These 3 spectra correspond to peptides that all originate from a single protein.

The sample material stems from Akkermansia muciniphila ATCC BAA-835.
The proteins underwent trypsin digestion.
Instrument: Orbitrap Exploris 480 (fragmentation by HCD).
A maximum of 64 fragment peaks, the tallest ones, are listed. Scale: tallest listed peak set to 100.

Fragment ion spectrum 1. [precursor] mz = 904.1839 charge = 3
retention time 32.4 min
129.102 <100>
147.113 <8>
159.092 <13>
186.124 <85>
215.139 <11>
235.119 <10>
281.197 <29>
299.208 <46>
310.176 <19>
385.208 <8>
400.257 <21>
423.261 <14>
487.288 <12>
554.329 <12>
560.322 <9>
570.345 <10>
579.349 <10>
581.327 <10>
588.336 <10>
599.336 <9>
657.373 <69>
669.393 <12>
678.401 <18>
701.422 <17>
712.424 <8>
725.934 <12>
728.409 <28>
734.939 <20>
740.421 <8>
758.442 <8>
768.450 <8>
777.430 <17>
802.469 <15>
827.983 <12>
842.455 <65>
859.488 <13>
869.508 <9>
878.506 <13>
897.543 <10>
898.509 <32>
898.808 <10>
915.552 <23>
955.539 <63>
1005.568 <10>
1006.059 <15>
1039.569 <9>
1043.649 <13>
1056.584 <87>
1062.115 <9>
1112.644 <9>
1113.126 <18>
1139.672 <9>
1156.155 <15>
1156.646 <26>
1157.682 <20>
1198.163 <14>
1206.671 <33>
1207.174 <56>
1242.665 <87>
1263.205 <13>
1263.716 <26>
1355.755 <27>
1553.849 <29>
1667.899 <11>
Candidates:
1. GKITSTLTLKNPTLWTLNAPHLYK, very high, 99%
Annotated peaks:
129.102 y(1)-H2O
1242.665 y(10)
1056.584 y(9)
186.124 b(2)
657.373 y(5)
842.455 y(7)
955.539 y(8)
1207.174 y(21)++ iso1
299.208 b(3)
1206.671 y(21)++
1553.849 y(13)
281.197 b(3)-H2O
728.409 y(6)
1355.755 y(11)
1263.716 y(22)++ iso1
915.552 b(9)
400.257 b(4)
734.939 b(14)++
1157.682 b(11)
310.176 y(2)
678.401 b(13)++
701.422 b(7)
777.430 y(13)++
802.469 b(8)
1156.155 y(20)++
423.261 y(3)
1198.163 y(21)-NH3++
159.092 W immonium
878.506 b(16)++
1043.649 b(10)
1263.205 y(22)++
827.983 b(15)++
487.288 b(5)
669.393 b(13)-H2O++
725.934 b(14)-H2O++
1667.899 y(14)
215.139 int(IT)
897.543 b(9)-H2O
235.119 int(PH)
579.349 b(11)++
570.345 b(11)-H2O++
588.336 b(6)
1005.568 y(17)++
869.508 b(16)-H2O++
1062.115 y(18)++
1139.672 b(11)-H2O
560.322 y(4)
1039.569 y(9)-NH3
147.113 y(1)

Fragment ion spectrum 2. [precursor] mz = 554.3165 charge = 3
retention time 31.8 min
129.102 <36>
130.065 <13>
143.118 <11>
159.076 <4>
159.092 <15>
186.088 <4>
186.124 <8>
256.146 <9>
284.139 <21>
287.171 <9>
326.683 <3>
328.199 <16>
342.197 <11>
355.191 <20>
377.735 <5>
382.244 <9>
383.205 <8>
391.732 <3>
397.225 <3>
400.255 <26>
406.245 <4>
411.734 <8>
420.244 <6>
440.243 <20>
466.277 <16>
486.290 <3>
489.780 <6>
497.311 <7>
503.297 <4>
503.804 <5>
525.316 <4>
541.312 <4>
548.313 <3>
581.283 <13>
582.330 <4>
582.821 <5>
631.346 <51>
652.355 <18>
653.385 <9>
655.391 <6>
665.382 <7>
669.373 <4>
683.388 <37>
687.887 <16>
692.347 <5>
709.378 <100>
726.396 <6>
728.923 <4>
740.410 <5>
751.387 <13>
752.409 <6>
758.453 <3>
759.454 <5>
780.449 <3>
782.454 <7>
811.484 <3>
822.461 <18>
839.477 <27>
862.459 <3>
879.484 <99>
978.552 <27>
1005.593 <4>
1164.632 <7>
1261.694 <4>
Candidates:
1. TGKLPWVGIGWYRK, very high, 99%
Annotated peaks:
709.378 y(5)
879.484 y(7)
631.346 y(10)++
683.388 b(6)
129.102 y(1)-H2O
839.477 b(8)
978.552 y(8)
400.255 b(4)
284.139 int(PW)
355.191 y(5)++
440.243 y(7)++
822.461 y(6)
652.355 y(4)
687.887 y(11)++
466.277 y(3)
159.092 W immonium
342.197 b(6)++
256.146 int(PW-CO)
287.171 b(3)
382.244 b(4)-H2O
411.734 y(6)++
383.205 int(PWV)
186.124 int(GK)
1164.632 y(9)
497.311 b(5)
665.382 b(6)-H2O
782.454 b(7)
489.780 y(8)++
420.244 b(8)++
655.391 a(6)
582.821 y(9)++
692.347 y(5)-NH3
159.076 b(2)
525.316 int(KLPW)
1261.694 y(10)
391.732 b(7)++
326.683 y(4)++
780.449 y(13)++
397.225 int(LPW)
811.484 a(8)
862.459 y(7)-NH3
548.313 p-H2O+++

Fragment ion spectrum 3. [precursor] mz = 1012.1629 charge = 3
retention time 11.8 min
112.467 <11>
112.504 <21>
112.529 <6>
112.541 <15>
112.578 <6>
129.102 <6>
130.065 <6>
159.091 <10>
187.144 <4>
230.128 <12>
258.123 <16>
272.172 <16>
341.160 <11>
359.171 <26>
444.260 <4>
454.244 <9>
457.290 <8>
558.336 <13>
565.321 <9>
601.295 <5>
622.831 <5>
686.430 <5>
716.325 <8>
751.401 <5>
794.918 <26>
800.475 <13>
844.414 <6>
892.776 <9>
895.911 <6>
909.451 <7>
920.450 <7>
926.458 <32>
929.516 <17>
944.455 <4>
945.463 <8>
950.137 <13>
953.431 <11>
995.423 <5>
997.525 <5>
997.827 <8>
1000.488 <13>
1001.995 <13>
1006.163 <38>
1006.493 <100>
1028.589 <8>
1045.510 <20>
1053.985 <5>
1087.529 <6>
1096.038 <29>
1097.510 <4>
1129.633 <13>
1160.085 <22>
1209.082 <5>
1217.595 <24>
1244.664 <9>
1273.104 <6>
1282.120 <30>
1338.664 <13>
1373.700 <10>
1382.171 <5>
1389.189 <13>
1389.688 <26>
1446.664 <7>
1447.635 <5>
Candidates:
1. WATIEDKTSGQNDSKEDTVENKTGKPR, high, 95%
Annotated peaks:
1006.493 p-NH3+++
1006.163 p-H2O+++
926.458 y(25)+++
1282.120 y(23)++
1096.038 y(20)++
794.918 y(14)++
359.171 b(3)
1389.688 y(25)++ iso1
1217.595 b(11)
1160.085 y(21)++
1045.510 y(19)++
929.516 y(8)
258.123 b(2)
272.172 y(2)
950.137 y(26)+++
558.336 y(5)
1129.633 y(10)
1389.189 y(25)++
1338.664 y(24)++
1001.995 y(18)++
800.475 y(7)
230.128 a(2)
341.160 b(3)-H2O
953.431 b(17)++
1373.700 y(12)
159.091 W immonium
565.321 y(10)++
1244.664 y(11)
454.244 b(4)-H2O
892.776 y(24)+++
457.290 y(4)
1028.589 y(9)
945.463 b(8)
716.325 b(6)
909.451 y(16)++
1446.664 b(13)
1273.104 y(23)-H2O++
895.911 b(16)++
1087.529 y(20)-NH3++
844.414 b(7)
686.430 y(6)
1382.171 b(25)++
995.423 b(18)-NH3++
1209.082 y(22)-NH3++
601.295 b(5)
622.831 y(11)++
751.401 y(13)++

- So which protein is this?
  Glycoside hydrolase family 2 sugar binding (Amuc_0290, B2UMS6).

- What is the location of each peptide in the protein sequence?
  WATIEDKTSGQNDSKEDTVENKTGKPR (131-157), TGKLPWVGIGWYRK (234-247), GKITSTLTLKNPTLWTLNAPHLYK (403-426).

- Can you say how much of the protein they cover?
  The coverage comes to 65 of 986 residues, or 7%.